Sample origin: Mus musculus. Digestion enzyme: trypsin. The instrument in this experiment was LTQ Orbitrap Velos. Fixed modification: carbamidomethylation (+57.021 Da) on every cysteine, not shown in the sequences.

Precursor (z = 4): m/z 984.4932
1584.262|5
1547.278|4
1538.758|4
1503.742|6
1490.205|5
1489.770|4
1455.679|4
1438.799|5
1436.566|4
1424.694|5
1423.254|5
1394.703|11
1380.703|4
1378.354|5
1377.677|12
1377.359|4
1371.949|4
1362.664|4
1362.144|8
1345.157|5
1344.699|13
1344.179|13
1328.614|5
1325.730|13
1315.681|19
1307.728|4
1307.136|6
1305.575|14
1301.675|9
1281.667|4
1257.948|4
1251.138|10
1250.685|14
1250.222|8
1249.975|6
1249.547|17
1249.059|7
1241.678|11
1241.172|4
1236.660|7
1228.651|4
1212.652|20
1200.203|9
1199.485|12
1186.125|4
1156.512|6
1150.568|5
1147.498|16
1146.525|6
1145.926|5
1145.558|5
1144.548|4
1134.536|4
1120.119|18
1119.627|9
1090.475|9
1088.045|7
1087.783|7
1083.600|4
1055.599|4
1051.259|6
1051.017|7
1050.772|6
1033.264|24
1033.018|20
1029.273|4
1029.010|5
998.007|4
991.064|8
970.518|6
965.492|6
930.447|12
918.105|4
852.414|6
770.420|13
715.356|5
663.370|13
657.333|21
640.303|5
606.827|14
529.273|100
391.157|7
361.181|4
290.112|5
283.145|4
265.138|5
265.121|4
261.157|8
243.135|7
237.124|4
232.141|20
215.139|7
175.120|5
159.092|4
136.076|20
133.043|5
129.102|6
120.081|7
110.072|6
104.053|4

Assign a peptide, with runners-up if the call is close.
ELLSRLEELELLVSSLREQCTMGTGCCLQPAEGR
Posterior probability: 90%

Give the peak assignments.
104.053 immonium M; 133.043 immonium C(cam); 175.120 y1; 215.139 a2; 232.141 y2; 243.135 b2; 265.138 y5++; 361.181 y3; 529.273 y5; 606.827 b10++; 640.303 y6-NH3; 657.333 y6; 663.370 b11++; 770.420 y7; 930.447 y8; 970.518 b8; 991.064 b17++; 1055.599 b18++; 1083.600 b9; 1090.475 y9; 1119.627 b19++; 1120.119 b19++ iso1; 1147.498 y10; 1212.652 b10; 1241.172 b21-H2O++; 1241.678 b21-H2O++ iso1; 1249.059 y22++; 1305.575 y12; 1307.728 b11-H2O; 1315.681 b22++; 1325.730 b11; 1344.179 b23++; 1362.144 y24++; 1394.703 b24++; 1438.799 b12